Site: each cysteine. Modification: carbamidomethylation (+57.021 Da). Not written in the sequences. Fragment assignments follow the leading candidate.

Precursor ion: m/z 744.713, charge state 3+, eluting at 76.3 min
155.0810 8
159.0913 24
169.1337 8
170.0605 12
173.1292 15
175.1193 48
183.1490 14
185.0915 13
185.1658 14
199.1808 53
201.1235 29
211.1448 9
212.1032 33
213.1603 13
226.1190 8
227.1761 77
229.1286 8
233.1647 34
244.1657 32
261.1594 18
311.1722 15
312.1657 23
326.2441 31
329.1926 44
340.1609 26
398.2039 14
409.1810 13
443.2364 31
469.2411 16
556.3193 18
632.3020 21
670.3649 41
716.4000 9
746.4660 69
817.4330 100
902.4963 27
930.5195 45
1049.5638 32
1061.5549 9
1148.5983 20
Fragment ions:
- y1 +R, 175.12
- y3 +PG, 329.19
- y4 +N, 443.24
- y5 +L, 556.32
- y6 +N, 670.36
- y7 +F, 817.43
- y8 +L, 930.52
- y9 +M, 1061.55
- y10 +S, 1148.60
- b2 +SP, 185.09
- b4 +NV, 398.20
- b5 +A, 469.24
- b6 +Y, 632.30
- y3-NH3, 312.17
- internal PG, 155.08
- internal LP-CO, 183.15
- internal LP, 211.14
- internal PN, 212.10
- internal LF-CO, 233.16
- internal LF, 261.16
- internal PNV, 311.17
- internal PGGQ, 340.16
Interpretation: SPNVAYLPGGQSMLFNLNPGR
Conf.: very strong
Modified residues: none
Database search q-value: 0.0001
Order not shown by the fragments: S1-P2, N3-V4, L7-Q11, P19-G20

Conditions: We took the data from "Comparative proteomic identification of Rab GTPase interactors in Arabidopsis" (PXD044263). Material from Arabidopsis thaliana was analysed. Conditions of this sample: strain: Col-0; material: roots; treatment: naphthyl acetic acid; dose: 5 µM; time: 3 days after treatment (17 days growth); medium: 0.3x Murashige and Skoog, 1% sucrose, liquid; extract: anti-GFP co-immunoprecipitation of crosslinked microsomes. Enzyme: trypsin. Instrument for these spectra: Q Exactive.